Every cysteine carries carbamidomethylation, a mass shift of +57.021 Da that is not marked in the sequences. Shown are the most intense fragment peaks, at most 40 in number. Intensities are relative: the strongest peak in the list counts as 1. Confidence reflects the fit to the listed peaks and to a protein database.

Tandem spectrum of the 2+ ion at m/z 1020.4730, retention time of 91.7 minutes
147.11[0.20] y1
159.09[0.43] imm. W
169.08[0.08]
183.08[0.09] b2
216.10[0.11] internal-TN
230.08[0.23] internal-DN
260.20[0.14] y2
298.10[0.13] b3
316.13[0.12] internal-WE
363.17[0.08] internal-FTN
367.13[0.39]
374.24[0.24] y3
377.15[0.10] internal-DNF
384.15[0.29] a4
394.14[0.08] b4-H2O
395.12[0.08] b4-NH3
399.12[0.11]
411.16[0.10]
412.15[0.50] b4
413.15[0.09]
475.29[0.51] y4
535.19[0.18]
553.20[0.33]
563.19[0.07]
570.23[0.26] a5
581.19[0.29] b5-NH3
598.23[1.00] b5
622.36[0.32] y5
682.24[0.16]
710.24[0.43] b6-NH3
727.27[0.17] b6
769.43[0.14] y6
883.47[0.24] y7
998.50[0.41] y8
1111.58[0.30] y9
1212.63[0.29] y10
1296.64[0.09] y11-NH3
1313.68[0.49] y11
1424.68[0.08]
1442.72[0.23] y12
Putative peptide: [-17.0265]-QADNWETTLDNFFTNIK (99%)
Bond coverage: 15 of 16 | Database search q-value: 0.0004 | Protein: cysteine--tRNA ligase (SMACR_03362, A0A8S8ZV43) | Protein positions: 499-515 | Taxon: Sordaria macrospora | Residues whose order the peaks leave open: Q1-A2

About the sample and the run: The sample derives from Sordaria macrospora. Mycelium (liquid SWG, 4 days) or ascospores (solid SWG, 9-12 days) ground in liquid nitrogen, lysed; 12% SDS-PAGE lanes cut into 6 slices, in-gel digestion, C18 STAGE tips; nanoLC C18 on Q Exactive HF, data-dependent top-10 HCD. Sample conditions: genotype: wild type; medium: SWG medium. Peptides were generated by digestion with trypsin. Acquisition: HCD on Q Exactive HF.